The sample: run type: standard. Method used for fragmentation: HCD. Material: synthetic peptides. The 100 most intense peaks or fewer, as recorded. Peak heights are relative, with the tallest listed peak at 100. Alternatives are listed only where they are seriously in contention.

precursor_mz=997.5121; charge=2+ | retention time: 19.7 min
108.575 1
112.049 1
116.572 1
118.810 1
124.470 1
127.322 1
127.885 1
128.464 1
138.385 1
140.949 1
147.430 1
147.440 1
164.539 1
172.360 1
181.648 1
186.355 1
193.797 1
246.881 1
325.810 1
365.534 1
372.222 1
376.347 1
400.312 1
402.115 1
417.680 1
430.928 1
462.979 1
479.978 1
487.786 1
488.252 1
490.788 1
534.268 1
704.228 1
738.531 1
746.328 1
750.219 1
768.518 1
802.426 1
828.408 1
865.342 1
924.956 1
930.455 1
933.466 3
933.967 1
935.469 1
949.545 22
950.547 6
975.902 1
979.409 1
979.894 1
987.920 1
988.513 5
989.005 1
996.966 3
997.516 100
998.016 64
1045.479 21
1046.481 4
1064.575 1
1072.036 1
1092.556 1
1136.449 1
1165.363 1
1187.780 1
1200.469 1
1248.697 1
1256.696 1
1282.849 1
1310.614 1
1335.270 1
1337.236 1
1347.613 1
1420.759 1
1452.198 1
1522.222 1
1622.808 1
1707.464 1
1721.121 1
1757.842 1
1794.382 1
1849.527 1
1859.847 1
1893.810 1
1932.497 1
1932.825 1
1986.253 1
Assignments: 372.22 y4, 949.55 y10, 1064.58 y11 +D, 1248.70 y13 +AL, 1420.76 y15 +GD, 933.47 y19++, 746.33 b7, 930.46 b9 +AL, 1045.48 b10 +D, 1310.61 b13 +PPA, 1622.81 b16 +SPK, 924.96 y19-NH3++, 988.51 parent-H2O++, 997.52 parent++, 933.97 y19++ isotope, 950.55 y10 isotope, 998.02 parent++ isotope, 1046.48 b10 isotope
Candidate sequences: {"KQSTEGDALDPPASPKPAGK": 0.90}
Mods: none
Molecular formula: C85H140N24O31
Bonds covered: 7 of 19
Observed mass: 1993.010 Da